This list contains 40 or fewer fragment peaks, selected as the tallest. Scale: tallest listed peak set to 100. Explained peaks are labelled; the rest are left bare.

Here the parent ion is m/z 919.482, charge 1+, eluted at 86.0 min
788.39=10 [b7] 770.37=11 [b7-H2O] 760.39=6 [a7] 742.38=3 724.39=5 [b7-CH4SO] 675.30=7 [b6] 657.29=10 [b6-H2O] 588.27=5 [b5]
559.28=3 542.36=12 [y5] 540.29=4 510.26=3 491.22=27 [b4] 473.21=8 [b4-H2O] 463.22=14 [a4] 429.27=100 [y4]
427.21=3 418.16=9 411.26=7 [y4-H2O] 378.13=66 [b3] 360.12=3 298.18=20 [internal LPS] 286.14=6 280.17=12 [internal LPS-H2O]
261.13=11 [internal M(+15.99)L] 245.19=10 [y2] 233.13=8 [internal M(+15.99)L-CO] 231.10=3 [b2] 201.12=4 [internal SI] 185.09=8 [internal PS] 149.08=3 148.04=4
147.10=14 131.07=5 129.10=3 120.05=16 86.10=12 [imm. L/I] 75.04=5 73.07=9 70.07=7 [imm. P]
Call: TEM(+15.99)LPSIL (0.99)
Elemental formula: C40H70N8O14S
Share of listed intensity explained: 80%
From protein: Transcription factor BTF3 (BTF3, P20290)
Residues the ladder does not order: T1-E2

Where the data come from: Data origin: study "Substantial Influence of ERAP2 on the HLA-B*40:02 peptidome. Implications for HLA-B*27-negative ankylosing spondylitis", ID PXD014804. Organism: Homo sapiens. The sample: strain: HMy2.C1R transfected with HLA-B*40:02; material: B lymphoblastoid cells; extract: HLA class I-bound peptides (W6/32 immunoaffinity, acid elution). The peptides were analyzed without enzymatic digestion. Recorded with HCD fragmentation (instrument: Q Exactive).